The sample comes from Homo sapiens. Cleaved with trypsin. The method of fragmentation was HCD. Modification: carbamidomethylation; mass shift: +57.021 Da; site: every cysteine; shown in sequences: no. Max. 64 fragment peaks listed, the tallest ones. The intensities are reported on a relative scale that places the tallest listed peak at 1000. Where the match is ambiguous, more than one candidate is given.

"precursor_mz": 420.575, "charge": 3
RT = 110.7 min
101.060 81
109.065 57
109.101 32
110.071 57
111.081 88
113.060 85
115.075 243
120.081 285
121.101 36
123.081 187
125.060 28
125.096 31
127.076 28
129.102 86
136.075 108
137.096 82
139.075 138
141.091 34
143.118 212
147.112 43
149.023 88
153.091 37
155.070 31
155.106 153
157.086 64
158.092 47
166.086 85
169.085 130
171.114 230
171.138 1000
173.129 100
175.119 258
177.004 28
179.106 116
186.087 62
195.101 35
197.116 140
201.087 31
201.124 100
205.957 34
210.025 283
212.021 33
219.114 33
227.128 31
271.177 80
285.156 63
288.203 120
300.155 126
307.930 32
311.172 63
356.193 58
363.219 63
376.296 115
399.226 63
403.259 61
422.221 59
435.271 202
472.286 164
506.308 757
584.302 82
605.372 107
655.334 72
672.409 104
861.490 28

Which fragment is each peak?
immonium F 120.08
a2 143.12
y1-NH3 158.09
b2 171.11
y1 175.12
y2-NH3 271.18
int VAN 285.16
y2 288.20
b3 300.16
int VANA 356.19
b4 399.23
y3 435.27
y4 506.31
b6 584.30
y5 605.37
b7 655.33
y8 861.49

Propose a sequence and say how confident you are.
VAEVANAVAFIR, probability 0.99

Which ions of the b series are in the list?
b2, b3, b4, b6 and b7.

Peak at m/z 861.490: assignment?
The ion y8 gives the peak at m/z 861.490; it corresponds to the last 8 residues (ANAVAFIR), charge 1+.

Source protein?
ATP-binding cassette sub-family B member 10, mitochondrial (ABCB10, Q9NRK6), residues 606 to 617.

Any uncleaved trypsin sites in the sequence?
Count: 0.